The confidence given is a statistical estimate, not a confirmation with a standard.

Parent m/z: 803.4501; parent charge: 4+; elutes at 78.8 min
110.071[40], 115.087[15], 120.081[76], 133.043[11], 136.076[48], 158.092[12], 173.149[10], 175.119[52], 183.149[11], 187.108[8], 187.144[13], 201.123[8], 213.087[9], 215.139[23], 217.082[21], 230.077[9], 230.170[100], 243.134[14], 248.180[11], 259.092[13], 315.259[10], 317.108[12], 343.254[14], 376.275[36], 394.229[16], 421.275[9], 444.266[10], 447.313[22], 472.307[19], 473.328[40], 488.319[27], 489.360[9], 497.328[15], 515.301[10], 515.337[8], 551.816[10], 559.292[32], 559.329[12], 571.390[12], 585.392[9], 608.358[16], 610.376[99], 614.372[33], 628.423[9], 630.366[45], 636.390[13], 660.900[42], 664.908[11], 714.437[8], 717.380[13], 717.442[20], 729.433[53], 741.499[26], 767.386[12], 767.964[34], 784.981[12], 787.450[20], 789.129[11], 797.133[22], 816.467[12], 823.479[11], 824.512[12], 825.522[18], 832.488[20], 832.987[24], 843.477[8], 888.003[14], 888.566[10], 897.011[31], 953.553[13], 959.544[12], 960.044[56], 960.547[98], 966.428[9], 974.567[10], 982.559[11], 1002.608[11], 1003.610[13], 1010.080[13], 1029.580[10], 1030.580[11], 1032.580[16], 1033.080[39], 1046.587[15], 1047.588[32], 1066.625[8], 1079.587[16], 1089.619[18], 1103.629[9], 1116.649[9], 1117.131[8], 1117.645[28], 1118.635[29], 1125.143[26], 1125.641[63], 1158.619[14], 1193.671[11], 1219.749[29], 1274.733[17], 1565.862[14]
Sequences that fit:
  TDVNK(tmt)IEEFLEETLTPEK(tmt)YPK(tmt) (99%)
Modifications: a TMT 6/10/11-plex tag on K5, a TMT 6/10/11-plex tag on K18 and a TMT 6/10/11-plex tag on K21
Molecular formula: C138[13C]12H239N28[15N]3O45
Theoretical neutral mass: 3209.7680 Da
Error: +1.0 ppm
Source protein: Chloride intracellular channel protein 5 (Clic5, Q8BXK9)
Organism: Mus musculus
Identified fragments: 120.081 [immonium F]; 136.076 [immonium Y]; 217.082 [b2]; 230.170 [intact tag]; 376.275 [y1]; 394.229 [b5++]; 473.328 [y2]; 497.328 [y4++]; 585.392 [internal-NK(tmt)I]; 610.376 [y6++]; 636.390 [y3]; 660.900 [y7++]; 714.437 [internal-NK(tmt)IE]; 717.442 [y8++]; 729.433 [internal-K(tmt)IEE]; 767.964 [y9++]; 787.450 [b5]; 823.479 [y10-H2O++]; 832.488 [y10++]; 832.987 [y10++ isotope]; 888.003 [y11-H2O++]; 897.011 [y11++]; 953.553 [y12++]; 1029.580 [b7]; 1030.580 [b7 isotope]; 1158.619 [b8]; 1219.749 [y6]

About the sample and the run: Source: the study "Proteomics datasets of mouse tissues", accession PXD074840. In terms of species, the sample is from Mus musculus. The sample: strain: C57BL/6N; sex: male and female mixed in TMT set. Protease used: trypsin. Instrument: Orbitrap Exploris 240 (fragmentation by HCD).